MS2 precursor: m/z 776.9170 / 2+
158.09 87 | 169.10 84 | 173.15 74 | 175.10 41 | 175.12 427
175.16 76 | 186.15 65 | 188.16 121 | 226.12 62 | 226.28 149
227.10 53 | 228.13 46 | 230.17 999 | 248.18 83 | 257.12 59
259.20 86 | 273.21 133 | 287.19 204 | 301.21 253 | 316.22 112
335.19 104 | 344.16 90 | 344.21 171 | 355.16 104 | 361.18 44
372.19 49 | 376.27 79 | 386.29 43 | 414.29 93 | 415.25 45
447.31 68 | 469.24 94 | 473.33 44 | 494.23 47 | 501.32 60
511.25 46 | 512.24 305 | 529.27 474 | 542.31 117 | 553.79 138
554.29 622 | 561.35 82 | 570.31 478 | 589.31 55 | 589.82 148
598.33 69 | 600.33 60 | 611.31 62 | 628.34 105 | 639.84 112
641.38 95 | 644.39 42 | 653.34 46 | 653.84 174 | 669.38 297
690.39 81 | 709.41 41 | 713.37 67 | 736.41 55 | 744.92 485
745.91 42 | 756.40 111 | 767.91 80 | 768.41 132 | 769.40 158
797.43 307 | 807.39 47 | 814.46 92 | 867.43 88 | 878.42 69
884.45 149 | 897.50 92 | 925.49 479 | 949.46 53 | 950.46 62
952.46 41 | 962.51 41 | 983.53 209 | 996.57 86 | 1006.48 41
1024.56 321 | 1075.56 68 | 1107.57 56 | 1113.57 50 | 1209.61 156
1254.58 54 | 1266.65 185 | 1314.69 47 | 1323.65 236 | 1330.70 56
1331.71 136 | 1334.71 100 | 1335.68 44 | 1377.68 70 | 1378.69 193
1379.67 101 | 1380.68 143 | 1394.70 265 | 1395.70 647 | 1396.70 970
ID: (+229.16)-GGPEVQQVPAGER
Conf.: 99%
Modified residues: a TMT 6/10/11-plex tag on the N-terminus | Elemental formula: C63[13C]4H110N19[15N]O22 | Precursor error: -0.9 ppm | Cleavages seen: 9 of 12 | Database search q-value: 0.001 | From protein: Fatty acid synthase (FASN, P49327)
Marked peaks: y1-NH3 = 158.09; y1 = 175.12; PAG internal = 226.12; cleaved tag = 230.17; a1 = 259.20; b1 = 287.19; a2 = 316.22; y3-NH3 = 344.16; b2 = 344.21; PAGE internal = 355.16; y3 = 361.18; y5-NH3 = 512.24; y5 = 529.27; a4 = 542.31; b4 = 570.31; y6-NH3 = 611.31; y6 = 628.34; a5 = 641.38; b5 = 669.38; y7 = 756.40; prec-H2O²⁺ = 767.91; prec-NH3²⁺ = 768.41; b6 = 797.43; y8-NH3 = 867.43; y8 = 884.45; a7 = 897.50; b7 = 925.49; y9 = 983.53; a8 = 996.57; b8 = 1024.56; y11 = 1209.61; y12 = 1266.65

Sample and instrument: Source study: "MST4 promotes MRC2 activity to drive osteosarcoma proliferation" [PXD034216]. The biological material was derived from Homo sapiens. Sample details: strain: SaOS-2; material: osteosarcoma cells; tmt mix: MST4 overexpression and empty vector control, three replicates each. The peptides come from proteins digested with trypsin. The fragmentation method was HCD, and the measurements were made on Orbitrap Fusion.